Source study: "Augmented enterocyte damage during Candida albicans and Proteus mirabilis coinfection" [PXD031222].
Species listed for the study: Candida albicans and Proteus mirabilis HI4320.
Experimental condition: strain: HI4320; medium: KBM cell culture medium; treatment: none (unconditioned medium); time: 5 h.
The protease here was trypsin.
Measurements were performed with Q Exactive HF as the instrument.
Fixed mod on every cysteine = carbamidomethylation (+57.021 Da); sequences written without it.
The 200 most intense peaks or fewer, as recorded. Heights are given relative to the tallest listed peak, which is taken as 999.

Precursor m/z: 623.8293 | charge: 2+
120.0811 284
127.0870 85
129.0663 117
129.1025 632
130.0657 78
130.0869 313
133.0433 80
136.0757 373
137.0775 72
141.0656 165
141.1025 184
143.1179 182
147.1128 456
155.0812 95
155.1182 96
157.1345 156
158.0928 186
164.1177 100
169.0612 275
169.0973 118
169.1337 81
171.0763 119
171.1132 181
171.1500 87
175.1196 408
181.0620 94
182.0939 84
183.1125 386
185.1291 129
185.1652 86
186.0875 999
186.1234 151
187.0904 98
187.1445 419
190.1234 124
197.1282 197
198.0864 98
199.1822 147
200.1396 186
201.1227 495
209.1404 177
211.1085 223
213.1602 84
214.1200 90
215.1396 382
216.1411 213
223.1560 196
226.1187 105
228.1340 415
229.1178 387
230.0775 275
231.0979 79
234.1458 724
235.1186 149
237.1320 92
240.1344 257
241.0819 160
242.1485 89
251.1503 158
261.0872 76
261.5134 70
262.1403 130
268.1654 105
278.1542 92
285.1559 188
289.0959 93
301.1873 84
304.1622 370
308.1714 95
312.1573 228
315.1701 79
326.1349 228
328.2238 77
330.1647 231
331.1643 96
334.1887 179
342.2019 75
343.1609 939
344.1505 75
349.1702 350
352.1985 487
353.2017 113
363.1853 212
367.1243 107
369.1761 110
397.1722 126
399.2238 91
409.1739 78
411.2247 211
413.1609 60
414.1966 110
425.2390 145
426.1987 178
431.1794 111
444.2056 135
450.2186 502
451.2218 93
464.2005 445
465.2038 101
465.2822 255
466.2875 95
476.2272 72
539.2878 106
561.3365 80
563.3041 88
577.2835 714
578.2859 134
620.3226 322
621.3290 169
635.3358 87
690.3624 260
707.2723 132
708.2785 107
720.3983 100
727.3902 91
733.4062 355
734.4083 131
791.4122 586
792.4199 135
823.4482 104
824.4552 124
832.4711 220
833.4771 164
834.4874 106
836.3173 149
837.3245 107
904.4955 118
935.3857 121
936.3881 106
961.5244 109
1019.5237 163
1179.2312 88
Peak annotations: y1 (147.1128) | y2 (234.1458) | y3 (349.1702) | y4 (464.2005) | y5 (577.2835) | y6 (690.3624) | y7 (791.4122) | y8 (904.4955) | y9 (1019.5237) | b2 (228.1340) | b3 (343.1609) | y1-H2O (129.1025) | y1-NH3 (130.0869) | b2-NH3 (211.1085) | b3-NH3 (326.1349) | b5-H2O (539.2878) | a2 (200.1396) | a3 (315.1701) | internal DIT-H2O (312.1573) | internal ITI (328.2238) | internal DIT (330.1647) | internal IID (342.2019) | internal IDDS (431.1794) | internal NDIT (444.2056) | y4 isotope (465.2038) | y5 isotope (578.2859) | y7 isotope (792.4199)
Candidate: INDITIIDDSK [99%]
Modifications: none; Mass error: -1.0 ppm; Explained intensity: 32%; Backbone bonds with an ion: 9 of 10; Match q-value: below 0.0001; Measured neutral mass: 1245.644 Da; Residues whose order the peaks leave open: I1-N2
Probably co-isolated: ITHIPTGIVVECQDER, charge 3, m/z 622.98; its peaks: y1 (175.1196) | b2 (215.1396) | y2 (304.1622) | b3 (352.1985) | b4 (465.2822) | y5 (707.2723) | b7 (720.3983) | y6 (836.3173) | y7 (935.3857)